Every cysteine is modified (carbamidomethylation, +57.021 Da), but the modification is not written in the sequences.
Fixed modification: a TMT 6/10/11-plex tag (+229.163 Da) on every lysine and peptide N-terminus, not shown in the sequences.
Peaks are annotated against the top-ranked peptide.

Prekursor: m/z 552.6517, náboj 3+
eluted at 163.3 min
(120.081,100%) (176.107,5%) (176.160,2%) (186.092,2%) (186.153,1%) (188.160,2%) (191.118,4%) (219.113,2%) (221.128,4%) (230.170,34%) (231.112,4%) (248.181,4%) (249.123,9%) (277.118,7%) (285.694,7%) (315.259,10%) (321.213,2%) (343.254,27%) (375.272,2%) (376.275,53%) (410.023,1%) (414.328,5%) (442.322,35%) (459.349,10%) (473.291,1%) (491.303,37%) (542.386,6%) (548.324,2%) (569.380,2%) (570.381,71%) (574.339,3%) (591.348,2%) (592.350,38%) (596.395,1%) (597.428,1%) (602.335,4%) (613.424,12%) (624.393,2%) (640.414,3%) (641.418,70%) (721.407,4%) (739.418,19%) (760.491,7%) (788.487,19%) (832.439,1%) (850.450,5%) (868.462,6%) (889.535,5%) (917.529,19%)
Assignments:
y1 +K 376.275
y2 +D 491.303
y3 +T 592.350
y4 +F 739.418
y5 +Q[Deamidated] 868.462
b1 +L 343.254
b2 +V 442.322
b3 +Q 570.381
b4 +A 641.418
b5 +F 788.487
b6 +Q[Deamidated] 917.529
y2-H2O 473.291
y3-H2O 574.339
y4-H2O 721.407
y5-H2O 850.450
b4-NH3 624.393
a1 315.259
a2 414.328
a3 542.386
a4 613.424
a5 760.491
a6 889.535
internal AF-CO 191.118
internal AF 219.113
internal FT-CO 221.128
internal FT-H2O 231.112
internal FT 249.123
internal FQ[Deamidated] 277.118
imm(F) 120.081
cleaved tag 230.170
Likeliest peptide: LVQAFQ[Deamidated]FTDK
Estimated confidence: secure, 99%
Could also be: none found
Mods: deamidation on Q6
Molecular formula: C72[13C]8H124N14[15N]2O21
Calculated mass: 1654.9336 Da
Explained intensity: 92%
Bond coverage: 9 of 9
Stretches of unproven order: none

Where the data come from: The sample analysed here came from Homo sapiens. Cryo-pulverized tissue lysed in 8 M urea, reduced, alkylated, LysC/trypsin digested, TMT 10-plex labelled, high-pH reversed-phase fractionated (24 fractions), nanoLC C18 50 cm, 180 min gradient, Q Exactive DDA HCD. Conditions of this sample: material: lung tissue; clinical group: never-smoker lung adenocarcinoma without EGFR or ALK alteration; extract: tryptic peptides, high-pH reversed-phase fraction, global proteome; fraction: 11. Proteolytic enzyme: trypsin. Data were collected with HCD fragmentation on Q Exactive.